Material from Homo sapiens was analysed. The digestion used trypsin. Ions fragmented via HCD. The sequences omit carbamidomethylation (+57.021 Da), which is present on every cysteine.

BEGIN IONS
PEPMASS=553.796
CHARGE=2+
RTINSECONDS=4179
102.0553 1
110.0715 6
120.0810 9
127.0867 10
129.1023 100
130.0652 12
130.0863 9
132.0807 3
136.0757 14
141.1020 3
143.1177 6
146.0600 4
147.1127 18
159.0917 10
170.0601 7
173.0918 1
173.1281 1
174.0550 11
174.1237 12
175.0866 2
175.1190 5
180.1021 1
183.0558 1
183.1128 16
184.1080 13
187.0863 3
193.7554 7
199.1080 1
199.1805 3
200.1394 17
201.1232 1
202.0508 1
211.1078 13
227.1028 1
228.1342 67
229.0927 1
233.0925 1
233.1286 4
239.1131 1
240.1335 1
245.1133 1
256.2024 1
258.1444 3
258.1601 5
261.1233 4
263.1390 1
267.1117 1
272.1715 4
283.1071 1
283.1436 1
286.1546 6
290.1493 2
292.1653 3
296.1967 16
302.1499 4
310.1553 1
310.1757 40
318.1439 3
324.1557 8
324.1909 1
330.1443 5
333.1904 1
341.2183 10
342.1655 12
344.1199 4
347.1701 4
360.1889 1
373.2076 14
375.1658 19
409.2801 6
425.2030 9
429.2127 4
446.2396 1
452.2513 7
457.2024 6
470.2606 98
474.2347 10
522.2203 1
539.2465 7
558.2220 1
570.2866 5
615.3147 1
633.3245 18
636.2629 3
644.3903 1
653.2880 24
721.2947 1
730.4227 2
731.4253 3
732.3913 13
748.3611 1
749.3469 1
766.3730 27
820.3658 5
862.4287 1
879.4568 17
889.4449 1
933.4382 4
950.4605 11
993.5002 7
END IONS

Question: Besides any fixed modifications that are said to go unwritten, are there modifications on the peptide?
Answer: Yes, list deamidation on N7.

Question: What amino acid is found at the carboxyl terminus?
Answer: It is lysine (K).

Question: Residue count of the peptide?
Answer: Peptide length = 9 residues.

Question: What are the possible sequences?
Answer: LNILNNN[Deamidated]YK
Posterior probability: 0.99

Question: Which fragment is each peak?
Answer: y1 at 147.1127, y2 at 310.1757, y3 at 425.2030, y4 at 539.2465, y5 at 653.2880, y6 at 766.3730, y7 at 879.4568, y8 at 993.5002, b2 at 228.1342, b3 at 341.2183, y1-H2O at 129.1023, y1-NH3 at 130.0863, y2-H2O at 292.1653, y4-NH3 at 522.2203, y5-NH3 at 636.2629, y6-NH3 at 749.3469, y7-NH3 at 862.4287, b2-NH3 at 211.1078, b3-NH3 at 324.1909, a2 at 200.1394, int. NNN[Deamidated] at 344.1199, int. LNNN[Deamidated] at 457.2024, immonium Y at 136.0757

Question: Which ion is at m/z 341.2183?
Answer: m/z 341.2183 = b3; the first 3 residues (LNI), charge 1+.

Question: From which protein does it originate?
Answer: Apolipoprotein L1 (APOL1, O14791), residues 382 to 390.

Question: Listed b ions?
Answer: b2 and b3.

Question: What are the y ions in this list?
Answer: y1, y2, y3, y4, y5, y6, y7 and y8.